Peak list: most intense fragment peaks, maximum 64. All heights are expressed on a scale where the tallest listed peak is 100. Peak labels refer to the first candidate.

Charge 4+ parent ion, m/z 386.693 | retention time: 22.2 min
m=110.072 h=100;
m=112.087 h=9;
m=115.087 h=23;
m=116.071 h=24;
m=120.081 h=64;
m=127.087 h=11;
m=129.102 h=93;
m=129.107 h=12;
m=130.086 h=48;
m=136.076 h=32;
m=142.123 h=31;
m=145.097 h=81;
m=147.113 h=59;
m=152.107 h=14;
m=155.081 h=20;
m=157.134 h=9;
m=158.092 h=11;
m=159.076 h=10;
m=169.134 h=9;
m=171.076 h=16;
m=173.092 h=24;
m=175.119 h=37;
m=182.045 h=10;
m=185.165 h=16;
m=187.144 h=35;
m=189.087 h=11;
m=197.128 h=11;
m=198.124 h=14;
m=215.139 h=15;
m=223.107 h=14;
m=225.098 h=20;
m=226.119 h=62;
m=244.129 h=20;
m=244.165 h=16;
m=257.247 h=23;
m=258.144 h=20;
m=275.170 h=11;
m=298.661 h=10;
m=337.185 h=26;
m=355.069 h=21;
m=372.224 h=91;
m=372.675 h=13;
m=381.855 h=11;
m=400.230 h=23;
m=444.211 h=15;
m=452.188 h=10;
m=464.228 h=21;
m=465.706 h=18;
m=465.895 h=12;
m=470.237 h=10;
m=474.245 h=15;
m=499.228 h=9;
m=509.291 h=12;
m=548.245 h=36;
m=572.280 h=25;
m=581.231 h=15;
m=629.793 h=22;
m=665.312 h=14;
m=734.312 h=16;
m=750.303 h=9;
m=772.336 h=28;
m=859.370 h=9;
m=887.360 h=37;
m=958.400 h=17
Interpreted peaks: 110.072 = imm(H) | 129.102 = y1-H2O | 372.224 = y3 | 120.081 = imm(F) | 147.113 = y1 | 130.086 = y1-NH3 | 548.245 = int. DFRE | 187.144 = a2 | 572.280 = y9^2 | 629.793 = y10^2 | 258.144 = y2-NH3 | 215.139 = b2 | 665.312 = y11^2 | 381.855 = y9^3 | 275.170 = y2 | 197.128 = b2-H2O | 298.661 = y5^2 | 112.087 = imm(R-NH3)
Likeliest peptide: LTADFREDSHPQK
Match probability: 99%
Molecular formula: C66H102N20O23
Share of listed intensity explained: 43%
Cleavages seen: 7 of 12
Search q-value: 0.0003
Taxon: Sparus aurata
Measured neutral mass: 1542.743 Da
Order not fixed by the main ion series: L1-T2, F5-D8, S9-H10

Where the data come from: Species sampled: Sparus aurata. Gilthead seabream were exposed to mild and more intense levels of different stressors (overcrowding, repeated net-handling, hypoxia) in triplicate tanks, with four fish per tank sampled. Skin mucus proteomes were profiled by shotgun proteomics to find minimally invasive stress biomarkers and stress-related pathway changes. Experimental condition: material: skin mucus; treatment: hypoxia. Digested with trypsin. What were the spectra measured on? Q Exactive.